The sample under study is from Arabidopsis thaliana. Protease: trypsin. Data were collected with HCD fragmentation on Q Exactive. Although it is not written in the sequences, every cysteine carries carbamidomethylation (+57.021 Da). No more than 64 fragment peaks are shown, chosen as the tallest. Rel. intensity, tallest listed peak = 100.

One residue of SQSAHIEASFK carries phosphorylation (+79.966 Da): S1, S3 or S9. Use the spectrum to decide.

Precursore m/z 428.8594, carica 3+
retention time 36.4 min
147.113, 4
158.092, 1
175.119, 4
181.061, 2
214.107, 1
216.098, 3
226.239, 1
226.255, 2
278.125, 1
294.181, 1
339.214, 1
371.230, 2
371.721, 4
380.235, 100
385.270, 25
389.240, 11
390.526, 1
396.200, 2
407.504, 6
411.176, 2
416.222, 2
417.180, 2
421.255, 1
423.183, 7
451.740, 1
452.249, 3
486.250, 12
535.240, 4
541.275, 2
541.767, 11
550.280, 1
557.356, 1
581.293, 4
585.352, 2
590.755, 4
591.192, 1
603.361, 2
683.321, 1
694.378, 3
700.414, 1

Result: site S3, SQS[Phospho]AHIEASFK. The observation of b2 at 216.098 and y9 2+ at 535.240 is consistent with S3 and inconsistent with S1. Checked against y4 at 452.249, y5 at 581.293 and y6 at 694.378: S3 fits, no fit for S9.

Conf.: 0.99
Annotated peaks: {"y1": 147.11, "y2": 294.18, "y4": 452.25, "y5": 581.29, "y6": 694.38, "y7 2+": 416.22, "y8 2+": 451.74, "y9 2+": 535.24, "b2": 216.10, "b5": 591.19, "y9-H3PO4 2+": 486.25, "y10-H3PO4 2+": 550.28, "y10-NH3 2+": 590.76, "parent-H3PO4 3+": 396.20, "parent-NH3 3+": 423.18}